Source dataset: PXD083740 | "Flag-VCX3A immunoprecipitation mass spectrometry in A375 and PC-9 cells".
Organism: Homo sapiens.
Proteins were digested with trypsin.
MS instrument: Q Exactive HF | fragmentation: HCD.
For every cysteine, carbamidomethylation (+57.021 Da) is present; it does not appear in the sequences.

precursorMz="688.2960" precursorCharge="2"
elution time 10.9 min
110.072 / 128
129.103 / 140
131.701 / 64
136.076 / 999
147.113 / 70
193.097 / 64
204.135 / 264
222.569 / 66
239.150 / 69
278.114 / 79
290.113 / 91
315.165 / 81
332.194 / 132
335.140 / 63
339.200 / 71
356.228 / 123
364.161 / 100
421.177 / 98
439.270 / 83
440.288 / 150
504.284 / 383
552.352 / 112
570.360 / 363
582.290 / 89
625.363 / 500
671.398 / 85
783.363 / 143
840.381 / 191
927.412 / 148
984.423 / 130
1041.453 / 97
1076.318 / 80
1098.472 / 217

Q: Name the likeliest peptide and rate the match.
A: GGYGGGSGGGSSYQGK
Estimated confidence: very strong, 99%
Other candidates: n/a

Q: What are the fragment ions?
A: 129.10 y1-H2O; 136.08 imm Y; 147.11 y1; 204.14 y2; 278.11 b3; 315.17 y3-NH3; 332.19 y3; 335.14 b4; 582.29 y5; 783.36 y8; 840.38 y9; 927.41 y10; 984.42 y11; 1041.45 y12; 1098.47 y13